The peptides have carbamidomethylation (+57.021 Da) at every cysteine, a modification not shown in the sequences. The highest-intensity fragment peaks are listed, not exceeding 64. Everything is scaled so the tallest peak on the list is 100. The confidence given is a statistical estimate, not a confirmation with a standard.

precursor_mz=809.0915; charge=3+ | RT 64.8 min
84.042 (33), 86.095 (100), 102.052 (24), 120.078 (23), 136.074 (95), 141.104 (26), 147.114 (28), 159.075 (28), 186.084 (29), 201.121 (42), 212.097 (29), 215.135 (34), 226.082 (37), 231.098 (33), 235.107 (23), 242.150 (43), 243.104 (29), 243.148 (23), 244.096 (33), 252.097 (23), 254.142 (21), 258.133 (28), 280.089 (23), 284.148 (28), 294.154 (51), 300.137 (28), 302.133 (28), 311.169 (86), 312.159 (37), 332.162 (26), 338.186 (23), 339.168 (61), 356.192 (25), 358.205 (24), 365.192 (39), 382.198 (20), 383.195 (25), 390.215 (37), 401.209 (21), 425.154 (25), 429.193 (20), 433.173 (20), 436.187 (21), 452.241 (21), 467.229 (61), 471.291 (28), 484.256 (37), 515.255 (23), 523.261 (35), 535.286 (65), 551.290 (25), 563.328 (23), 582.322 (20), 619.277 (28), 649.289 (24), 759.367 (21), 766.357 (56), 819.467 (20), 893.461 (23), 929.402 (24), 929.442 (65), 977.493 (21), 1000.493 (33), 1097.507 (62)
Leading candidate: [-17.0265]-QNIQLNQALIESLENAQGLM[+15.9949]AK, probability 0.90
Formula: C103H173N29O36S; Theoretical neutral mass: 2424.2319 Da; Explained intensity: 28%; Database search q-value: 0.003; Protein: Chaperone protein ClpB (B0X69_01630, A0A4Y4X7L1); Observed mass: 2424.253 Da
Ion assignments:
84.042 33 n/a
86.095 100 imm L/I
102.052 24 n/a
120.078 23 n/a
136.074 95 n/a
141.104 26 n/a
147.114 28 y1
159.075 28 n/a
186.084 29 n/a
201.121 42 y2-NH3
212.097 29 n/a
215.135 34 n/a
226.082 37 b2
231.098 33 n/a
235.107 23 n/a
242.150 43 n/a
243.104 29 n/a
243.148 23 n/a
244.096 33 n/a
252.097 23 n/a
254.142 21 n/a
258.133 28 n/a
280.089 23 n/a
284.148 28 n/a
294.154 51 n/a
300.137 28 n/a
302.133 28 n/a
311.169 86 a3
312.159 37 n/a
332.162 26 n/a
338.186 23 n/a
339.168 61 b3
356.192 25 n/a
358.205 24 n/a
365.192 39 y3
382.198 20 n/a
383.195 25 n/a
390.215 37 n/a
401.209 21 n/a
425.154 25 n/a
429.193 20 n/a
433.173 20 n/a
436.187 21 n/a
452.241 21 n/a
467.229 61 b4
471.291 28 n/a
484.256 37 internal-QLNQ
515.255 23 n/a
523.261 35 n/a
535.286 65 y5
551.290 25 n/a
563.328 23 n/a
582.322 20 n/a
619.277 28 n/a
649.289 24 n/a
759.367 21 n/a
766.357 56 n/a
819.467 20 n/a
893.461 23 b8
929.402 24 n/a
929.442 65 n/a
977.493 21 y9
1000.493 33 n/a
1097.507 62 n/a

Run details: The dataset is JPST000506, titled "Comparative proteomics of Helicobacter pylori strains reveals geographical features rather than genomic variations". Sample conditions: organism: Helicobacter pylori. Proteolysis was carried out with trypsin.